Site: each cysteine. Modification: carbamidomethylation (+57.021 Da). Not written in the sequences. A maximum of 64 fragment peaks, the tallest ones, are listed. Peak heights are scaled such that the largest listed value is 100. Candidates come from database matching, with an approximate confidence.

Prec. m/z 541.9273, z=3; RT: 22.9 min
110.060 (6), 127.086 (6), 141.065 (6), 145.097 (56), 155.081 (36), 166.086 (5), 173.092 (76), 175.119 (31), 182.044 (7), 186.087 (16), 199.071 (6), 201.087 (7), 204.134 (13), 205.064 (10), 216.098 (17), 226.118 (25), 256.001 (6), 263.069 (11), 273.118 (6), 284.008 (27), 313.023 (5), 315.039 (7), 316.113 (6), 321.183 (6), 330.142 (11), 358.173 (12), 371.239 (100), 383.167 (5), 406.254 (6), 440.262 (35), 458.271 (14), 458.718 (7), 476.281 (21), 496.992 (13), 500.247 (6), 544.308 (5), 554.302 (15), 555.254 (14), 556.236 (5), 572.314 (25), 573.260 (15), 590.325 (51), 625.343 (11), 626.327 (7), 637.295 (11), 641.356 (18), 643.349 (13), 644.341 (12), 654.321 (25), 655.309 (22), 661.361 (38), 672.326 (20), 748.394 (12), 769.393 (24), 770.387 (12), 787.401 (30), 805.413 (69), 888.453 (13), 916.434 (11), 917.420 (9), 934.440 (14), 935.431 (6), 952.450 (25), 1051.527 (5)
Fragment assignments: a2 145.097, b2-H2O 155.081, b2 173.092, y1 175.119, internal AN 186.087, internal M[Oxidation]G 205.064, internal SQ 216.098, b3-H2O 226.118, internal ANS 273.118, internal NSQ 330.142, b4 358.173, y3-H2O 371.239, y4-H2O 458.271, y4 476.281, b6-H2O 555.254, b6-NH3 556.236, y5-H2O 572.314, b6 573.260, y5 590.325, y6-H2O 643.349, y6-NH3 644.341, b7-H2O 654.321, b7-NH3 655.309, y6 661.361, b7 672.326, y7 748.394, y8-H2O 787.401, y8 805.413, y9-CH4SO 888.453, y9-H2O 934.440, y9-NH3 935.431, y9 952.450, y10 1051.527
Hits:
  ATANSQVM[Oxidation]GSANSTLR [confident]
Mods: oxidation on M8 | Calculated monoisotopic mass: 1622.7682 Da | Mass error: -5.0 ppm | Cleavages seen: 10 of 15 | From protein: G-protein coupled receptor family C group 5 member C (GPRC5C, Q9NQ84) | Protein positions: 394-409 | Protein's organism: Homo sapiens | Precursor neutral mass: 1622.760 Da | Order not shown by the fragments: A1-T2, A3-N4, S5-Q6, S13-L15

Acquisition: The sample analysed here came from Homo sapiens. The digest was prepared with trypsin. Ions fragmented via HCD.